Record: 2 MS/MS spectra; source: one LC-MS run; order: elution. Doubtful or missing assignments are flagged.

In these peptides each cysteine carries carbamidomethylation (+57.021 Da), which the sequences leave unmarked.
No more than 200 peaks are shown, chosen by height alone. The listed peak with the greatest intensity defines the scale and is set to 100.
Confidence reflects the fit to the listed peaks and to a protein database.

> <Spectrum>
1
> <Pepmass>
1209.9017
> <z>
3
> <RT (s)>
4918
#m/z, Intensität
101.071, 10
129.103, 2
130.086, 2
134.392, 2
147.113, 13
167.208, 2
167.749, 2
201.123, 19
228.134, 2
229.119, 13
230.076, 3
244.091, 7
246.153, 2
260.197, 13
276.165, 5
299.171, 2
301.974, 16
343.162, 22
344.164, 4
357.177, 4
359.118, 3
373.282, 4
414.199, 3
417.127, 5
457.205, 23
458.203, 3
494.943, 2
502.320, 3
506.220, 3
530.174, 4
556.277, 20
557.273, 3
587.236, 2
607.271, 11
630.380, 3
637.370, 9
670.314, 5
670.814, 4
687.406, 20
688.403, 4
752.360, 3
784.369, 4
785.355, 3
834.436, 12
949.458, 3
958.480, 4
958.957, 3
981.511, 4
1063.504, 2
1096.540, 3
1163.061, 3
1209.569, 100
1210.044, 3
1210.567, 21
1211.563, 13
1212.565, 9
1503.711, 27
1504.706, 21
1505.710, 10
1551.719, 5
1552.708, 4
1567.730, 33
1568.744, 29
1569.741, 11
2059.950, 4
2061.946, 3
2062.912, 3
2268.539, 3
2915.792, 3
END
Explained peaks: no assignments
First choice: no confident match

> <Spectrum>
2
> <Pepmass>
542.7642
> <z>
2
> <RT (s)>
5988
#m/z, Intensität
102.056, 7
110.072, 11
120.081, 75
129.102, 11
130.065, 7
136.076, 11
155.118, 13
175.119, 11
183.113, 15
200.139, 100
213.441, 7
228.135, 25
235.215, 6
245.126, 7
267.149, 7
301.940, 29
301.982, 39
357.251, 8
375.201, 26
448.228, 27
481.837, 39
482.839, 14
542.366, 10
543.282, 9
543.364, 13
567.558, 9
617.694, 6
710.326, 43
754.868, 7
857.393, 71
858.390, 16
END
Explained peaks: 120.081 is immonium F, 175.119 is y1, 200.139 is a2, 228.135 is b2, 245.126 is y2-NH3, 375.201 is b3, 448.228 is y3, 710.326 is y5, 857.393 is y6, 858.390 is y6 isotope
First choice: NLFFDWSR
Est. probability: 60%

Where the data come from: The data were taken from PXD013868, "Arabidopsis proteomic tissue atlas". The sample was prepared from Arabidopsis thaliana. The sample was digested using trypsin. Which instrument and fragmentation? Q Exactive HF and HCD.